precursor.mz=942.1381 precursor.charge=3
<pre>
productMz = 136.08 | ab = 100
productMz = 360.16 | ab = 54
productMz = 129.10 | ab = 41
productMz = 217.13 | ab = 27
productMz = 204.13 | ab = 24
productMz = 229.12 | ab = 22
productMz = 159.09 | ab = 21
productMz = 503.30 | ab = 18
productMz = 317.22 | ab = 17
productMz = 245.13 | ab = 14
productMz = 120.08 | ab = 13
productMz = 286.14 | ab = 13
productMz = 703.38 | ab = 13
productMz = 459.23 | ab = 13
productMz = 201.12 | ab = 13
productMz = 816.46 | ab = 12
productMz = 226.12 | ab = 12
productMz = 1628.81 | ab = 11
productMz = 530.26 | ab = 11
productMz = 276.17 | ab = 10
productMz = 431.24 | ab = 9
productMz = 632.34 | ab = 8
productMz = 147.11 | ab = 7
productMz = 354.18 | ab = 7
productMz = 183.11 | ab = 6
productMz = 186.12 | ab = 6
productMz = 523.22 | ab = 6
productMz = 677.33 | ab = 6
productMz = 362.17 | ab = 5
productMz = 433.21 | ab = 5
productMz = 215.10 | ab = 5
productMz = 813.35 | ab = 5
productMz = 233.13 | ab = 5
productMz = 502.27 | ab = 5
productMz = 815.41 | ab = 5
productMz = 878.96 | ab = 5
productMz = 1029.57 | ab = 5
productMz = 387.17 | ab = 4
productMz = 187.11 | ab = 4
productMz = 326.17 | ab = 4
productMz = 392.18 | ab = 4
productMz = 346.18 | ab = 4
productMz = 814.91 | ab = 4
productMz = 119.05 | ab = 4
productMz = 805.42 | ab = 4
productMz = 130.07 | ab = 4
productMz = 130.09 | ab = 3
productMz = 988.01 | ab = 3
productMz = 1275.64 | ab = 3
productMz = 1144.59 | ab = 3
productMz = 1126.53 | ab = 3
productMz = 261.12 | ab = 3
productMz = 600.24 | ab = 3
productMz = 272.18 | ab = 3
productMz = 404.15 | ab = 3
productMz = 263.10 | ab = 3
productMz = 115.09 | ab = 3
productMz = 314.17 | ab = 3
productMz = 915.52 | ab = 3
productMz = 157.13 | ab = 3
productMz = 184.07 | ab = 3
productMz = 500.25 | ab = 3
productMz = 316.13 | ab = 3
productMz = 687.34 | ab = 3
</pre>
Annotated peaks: 147.11: y_1 +K; 204.13: y_2 +G; 317.22: y_3 +L; 503.30: y_4 +W; 632.34: y_5 +E; 703.38: y_6 +A; 816.46: y_7 +L; 915.52: y_8 +V; 1029.57: y_9 +N; 1144.59: y_10 +D; 1275.64: y_11 +M; 1628.81: y_14 +PQQ; 814.91: y_14^2+; 878.96: y_15^2+ +K; 988.01: y_17^2+ +AF; 229.12: b_2 +LD; 392.18: b_3 +Y; 129.10: y_1-H2O; 130.09: y_1-NH3; 186.12: y_2-H2O; 187.11: y_2-NH3; 201.12: a_2; 215.10: DV internal; 217.13: PF-CO internal; 226.12: PQ internal; 233.13: YP-CO internal; 245.13: PF internal; 261.12: YP internal; 263.10: FD internal; 276.17: FK internal; 286.14: DVA internal; 314.17: LAE internal; 316.13: EW internal; 354.18: PQQ internal; 360.16: PFD internal; 362.17: FDV internal; 387.17: AEW internal; 433.21: FDVA internal; 459.23: PFDV internal; 500.25: LAEW internal; 523.22: DYPF internal; 530.26: PFDVA internal; 600.24: PQQMD internal; 677.33: PFDVAF internal; 120.08: immonium F; 136.08: immonium Y; 159.09: immonium W; 815.41: y_14^2+ isotope
Proposed sequence: LDYPFDVAFKPQQMDNVLAEWLGK
Posterior probability: 99%
Calculated mass: 2823.3942 Da | Precursor error: -0.6 ppm | Bond coverage: 16 of 23 | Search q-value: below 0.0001 | Source protein: 2,3-bisphosphoglycerate-independent phosphoglycerate mutase (emp-6, Q7S5B2) | Organism: Neurospora crassa | Measured neutral mass: 2823.392 Da

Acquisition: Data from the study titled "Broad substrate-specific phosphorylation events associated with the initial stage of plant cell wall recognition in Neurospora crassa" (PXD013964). Source organism: Neurospora crassa. Experimental condition: strain: FGSC 2489; genotype: wild type; medium: Vogel's salts, pre-grown on 2% sucrose; treatment: cellobiose; dose: 0.5%; time: 2 minute. The digest was prepared with trypsin. Recorded on Q Exactive.